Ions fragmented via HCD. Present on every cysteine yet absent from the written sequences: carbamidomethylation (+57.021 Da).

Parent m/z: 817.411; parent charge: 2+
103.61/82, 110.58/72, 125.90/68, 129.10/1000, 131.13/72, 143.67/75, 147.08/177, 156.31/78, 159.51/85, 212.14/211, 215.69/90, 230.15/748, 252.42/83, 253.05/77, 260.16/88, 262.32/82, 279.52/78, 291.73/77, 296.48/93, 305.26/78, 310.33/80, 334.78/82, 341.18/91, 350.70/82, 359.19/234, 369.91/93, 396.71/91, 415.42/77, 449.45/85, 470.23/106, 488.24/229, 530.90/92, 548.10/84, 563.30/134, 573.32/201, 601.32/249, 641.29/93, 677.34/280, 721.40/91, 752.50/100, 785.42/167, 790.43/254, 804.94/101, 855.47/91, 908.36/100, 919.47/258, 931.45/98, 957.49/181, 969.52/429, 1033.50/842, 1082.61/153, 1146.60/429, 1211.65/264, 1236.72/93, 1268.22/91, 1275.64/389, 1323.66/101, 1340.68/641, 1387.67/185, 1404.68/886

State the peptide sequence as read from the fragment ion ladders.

Taking the precursor at m/z 817.411 with its charge of 2+, we get a neutral mass of 1632.807 Da.

y series, reading in from the C-terminus, initial value water plus a proton (19.018):
y1 147.08: +128.06 = Q
y2 260.16: +113.08 = L/I
y4 563.30: +303.14 = a gap (could be M(+15.99) + R, in either order)
y5 677.34: +114.04 = N
y6 790.43: +113.09 = L/I
y7 919.47: +129.04 = E
y8 1033.50: +114.03 = N
y9 1146.60: +113.10 = L/I
y10 1275.64: +129.04 = E
y11 1404.68: +129.04 = E
What is left from the last y ion to MH+: 229.13 = a gap (could be K + T, in either order)

b series read N-terminus first; origin at a proton (1.007):
b2 230.15: +229.14 = a gap (could be K + T, in either order)
b3 359.19: +129.04 = E
b4 488.24: +129.05 = E
b5 601.32: +113.08 = L/I
b ion 957.49: +356.17 = an open gap

Together the steps give <gap 229.14>EELNELN<gap 303.14>LQ, with each open stretch written as its mass. L stands for leucine or isoleucine, which have the same mass.

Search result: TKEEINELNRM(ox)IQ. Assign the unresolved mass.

229.14 Da is TK, whose residues add up to 229.143.
303.14 Da is RM(ox), whose residues add up to 303.137.
Its calculated mass is 1632.814 Da, and the precursor gives 1632.807.

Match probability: 0.99
Peak assignments:
* 147.08 = y1
* 260.16 = y2
* 563.30 = y4
* 677.34 = y5
* 790.43 = y6
* 919.47 = y7
* 1033.50 = y8
* 1146.60 = y9
* 1275.64 = y10
* 1404.68 = y11
* 230.15 = b2
* 359.19 = b3
* 488.24 = b4
* 601.32 = b5
* 957.49 = b8
* 855.47 = y7-CH4SO
* 969.52 = y8-CH4SO
* 1211.65 = y10-CH4SO
* 1340.68 = y11-CH4SO
* 1387.67 = y11-NH3
* 212.14 = b2-H2O
* 341.18 = b3-H2O
* 470.23 = b8-H2O^2
* 573.32 = a5
* 785.42 = p-CH4SO^2